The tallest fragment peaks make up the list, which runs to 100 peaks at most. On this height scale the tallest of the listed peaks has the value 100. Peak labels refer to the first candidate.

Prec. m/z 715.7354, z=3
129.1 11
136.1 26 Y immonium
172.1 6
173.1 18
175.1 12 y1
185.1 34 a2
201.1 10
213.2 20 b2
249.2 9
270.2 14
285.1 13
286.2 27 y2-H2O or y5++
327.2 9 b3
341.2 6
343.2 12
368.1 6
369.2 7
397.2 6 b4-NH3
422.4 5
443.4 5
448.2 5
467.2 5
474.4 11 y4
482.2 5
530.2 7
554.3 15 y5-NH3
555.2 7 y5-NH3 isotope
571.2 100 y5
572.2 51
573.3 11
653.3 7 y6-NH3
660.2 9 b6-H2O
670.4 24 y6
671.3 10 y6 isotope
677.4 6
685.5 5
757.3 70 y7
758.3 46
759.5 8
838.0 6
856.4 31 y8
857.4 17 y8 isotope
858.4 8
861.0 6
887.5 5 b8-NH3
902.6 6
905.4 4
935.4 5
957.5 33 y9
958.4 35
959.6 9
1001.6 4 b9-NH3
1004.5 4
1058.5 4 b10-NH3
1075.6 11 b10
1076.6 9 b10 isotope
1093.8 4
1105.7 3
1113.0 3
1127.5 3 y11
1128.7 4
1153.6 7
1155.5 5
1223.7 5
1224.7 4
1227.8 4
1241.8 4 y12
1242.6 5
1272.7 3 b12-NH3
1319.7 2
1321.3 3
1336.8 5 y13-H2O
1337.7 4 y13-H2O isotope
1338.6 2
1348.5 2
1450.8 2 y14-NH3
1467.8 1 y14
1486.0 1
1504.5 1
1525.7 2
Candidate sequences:
* VLNSTYIINGLTVSVPGLER 50%
* VLNSTYILNGLTVSVPGLER 50%

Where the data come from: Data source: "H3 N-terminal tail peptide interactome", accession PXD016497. The material is from Xenopus laevis. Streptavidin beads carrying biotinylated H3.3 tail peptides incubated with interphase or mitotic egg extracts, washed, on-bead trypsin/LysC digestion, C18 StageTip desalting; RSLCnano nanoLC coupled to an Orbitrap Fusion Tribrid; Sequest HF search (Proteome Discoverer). Experimental condition: material: egg extract; extract: biotinylated H3.3 N-terminal tail peptide pull-down, streptavidin beads. The proteins had been digested by trypsin. For these spectra the fragmentation method was HCD. Low-resolution MS/MS; allow 0.5 m/z on fragment masses.